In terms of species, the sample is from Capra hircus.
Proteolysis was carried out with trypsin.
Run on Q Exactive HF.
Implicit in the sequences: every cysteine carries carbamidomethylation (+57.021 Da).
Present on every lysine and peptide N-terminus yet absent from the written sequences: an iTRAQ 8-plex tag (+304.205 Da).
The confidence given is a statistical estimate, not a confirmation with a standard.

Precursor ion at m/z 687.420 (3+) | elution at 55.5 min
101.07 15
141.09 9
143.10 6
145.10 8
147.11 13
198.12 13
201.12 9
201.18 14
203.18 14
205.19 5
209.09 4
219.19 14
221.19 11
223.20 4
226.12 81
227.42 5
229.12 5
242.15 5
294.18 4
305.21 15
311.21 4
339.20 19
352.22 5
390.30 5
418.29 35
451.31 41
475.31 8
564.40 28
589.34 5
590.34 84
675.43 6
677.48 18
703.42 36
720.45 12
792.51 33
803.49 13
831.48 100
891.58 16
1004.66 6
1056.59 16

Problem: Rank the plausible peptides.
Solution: IGDLQPQIVN[Deamidated]LLK, secure, 99%

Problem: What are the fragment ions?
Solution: 101.07: immonium Q | 198.12: int(QP-CO) | 201.12: int(DL-CO) | 226.12: int(QP) | 229.12: int(DL) | 242.15: int(LQ) | 305.21: intact tag | 339.20: int(LQP) | 390.30: a1 | 418.29: b1 | 451.31: y1 | 475.31: b2 | 564.40: y2 | 590.34: b3 | 675.43: a4 | 677.48: y3 | 703.42: b4 | 792.51: y4 | 803.49: a5 | 831.48: b5 | 891.58: y5 | 1004.66: y6 | 1056.59: b7

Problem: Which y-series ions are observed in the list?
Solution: y1, y2, y3, y4, y5 and y6.